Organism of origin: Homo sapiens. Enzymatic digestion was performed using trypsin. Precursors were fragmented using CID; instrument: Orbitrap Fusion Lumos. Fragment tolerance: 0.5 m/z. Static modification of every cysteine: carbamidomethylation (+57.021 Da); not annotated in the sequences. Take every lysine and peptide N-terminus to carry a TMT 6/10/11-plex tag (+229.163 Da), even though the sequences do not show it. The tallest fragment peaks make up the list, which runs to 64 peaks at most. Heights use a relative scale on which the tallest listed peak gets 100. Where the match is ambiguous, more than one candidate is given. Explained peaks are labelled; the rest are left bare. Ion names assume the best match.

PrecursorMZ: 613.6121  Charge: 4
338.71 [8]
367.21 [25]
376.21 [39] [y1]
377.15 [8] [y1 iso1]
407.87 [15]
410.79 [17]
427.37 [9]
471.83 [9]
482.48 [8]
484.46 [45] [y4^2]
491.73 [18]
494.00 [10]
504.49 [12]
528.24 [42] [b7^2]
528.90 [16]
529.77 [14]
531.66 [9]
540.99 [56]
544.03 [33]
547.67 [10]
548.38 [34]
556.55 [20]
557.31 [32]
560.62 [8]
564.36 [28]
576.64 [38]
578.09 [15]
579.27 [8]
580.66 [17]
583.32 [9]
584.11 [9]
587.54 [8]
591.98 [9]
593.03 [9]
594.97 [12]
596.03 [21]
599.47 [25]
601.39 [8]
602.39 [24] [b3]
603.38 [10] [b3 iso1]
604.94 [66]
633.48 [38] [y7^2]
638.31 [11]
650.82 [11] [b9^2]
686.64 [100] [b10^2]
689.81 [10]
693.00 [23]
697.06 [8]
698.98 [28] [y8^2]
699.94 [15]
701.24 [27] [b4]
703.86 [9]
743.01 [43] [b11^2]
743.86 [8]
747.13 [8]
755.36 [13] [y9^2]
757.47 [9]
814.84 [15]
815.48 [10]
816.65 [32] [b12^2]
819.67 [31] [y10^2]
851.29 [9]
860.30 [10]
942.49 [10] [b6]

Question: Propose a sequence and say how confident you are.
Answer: EDQVIQLMNAIFSKK
ID confidence: firm

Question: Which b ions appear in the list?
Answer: b3, b4, b6, b7, b9, b10, b11 and b12.

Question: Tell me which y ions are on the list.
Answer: y1, y4, y7, y8, y9 and y10.

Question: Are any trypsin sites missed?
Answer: n = 1; after K14.

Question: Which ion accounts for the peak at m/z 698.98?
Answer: For m/z 698.98, the assignment is y8^2: the last 8 residues (MNAIFSKK), charge 2+.